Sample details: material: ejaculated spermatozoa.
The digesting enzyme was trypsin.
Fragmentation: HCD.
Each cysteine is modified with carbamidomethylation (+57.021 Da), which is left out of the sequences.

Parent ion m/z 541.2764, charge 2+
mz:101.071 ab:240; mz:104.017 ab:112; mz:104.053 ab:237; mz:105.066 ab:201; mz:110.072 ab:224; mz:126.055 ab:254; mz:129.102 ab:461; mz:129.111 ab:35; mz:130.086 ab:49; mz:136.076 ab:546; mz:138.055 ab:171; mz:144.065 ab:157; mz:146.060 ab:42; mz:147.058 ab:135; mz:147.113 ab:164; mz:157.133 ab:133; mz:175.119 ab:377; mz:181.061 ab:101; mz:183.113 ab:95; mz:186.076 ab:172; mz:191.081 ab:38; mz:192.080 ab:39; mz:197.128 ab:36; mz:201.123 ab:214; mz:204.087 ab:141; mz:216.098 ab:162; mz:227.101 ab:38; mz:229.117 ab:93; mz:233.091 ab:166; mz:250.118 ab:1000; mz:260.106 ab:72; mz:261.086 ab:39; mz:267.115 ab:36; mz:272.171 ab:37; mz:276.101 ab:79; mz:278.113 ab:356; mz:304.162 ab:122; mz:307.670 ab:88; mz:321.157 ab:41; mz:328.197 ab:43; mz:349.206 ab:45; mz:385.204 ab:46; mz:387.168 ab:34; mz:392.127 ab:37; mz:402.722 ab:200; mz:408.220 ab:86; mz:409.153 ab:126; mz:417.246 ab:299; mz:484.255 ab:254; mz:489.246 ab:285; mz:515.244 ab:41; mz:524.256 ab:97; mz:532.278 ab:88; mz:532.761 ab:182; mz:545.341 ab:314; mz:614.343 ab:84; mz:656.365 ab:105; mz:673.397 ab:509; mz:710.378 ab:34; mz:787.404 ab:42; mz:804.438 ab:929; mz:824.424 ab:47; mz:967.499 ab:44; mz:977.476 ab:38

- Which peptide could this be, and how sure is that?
  NYMQKLER (confident)

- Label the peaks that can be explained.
  101.07 is Imm-Q, 104.05 is Imm-M, 136.08 is Imm-Y, 175.12 is y1, 250.12 is a2, 260.11 is b2-H2O, 261.09 is b2-NH3, 278.11 is b2, 304.16 is y2, 328.20 is y5-H2O^2, 392.13 is b3-NH3, 402.72 is y6^2, 409.15 is b3, 417.25 is y3, 484.26 is y7^2, 532.76 is precursor-NH3^2, 545.34 is y4, 656.37 is y5-NH3, 673.40 is y5, 787.40 is y6-NH3, 804.44 is y6, 967.50 is y7

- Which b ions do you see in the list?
  b2 and b3.

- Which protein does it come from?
  Myeloid leukemia factor 1 (MLF1, P58340), residues 84 to 91.

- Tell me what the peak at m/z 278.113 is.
  At m/z 278.113 the ion is b2, which denotes the first 2 residues (NY), charge 1+.

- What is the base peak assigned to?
  The peak at m/z 250.118 comes from a2, that is, the first 2 residues (NY), charge 1+, minus CO.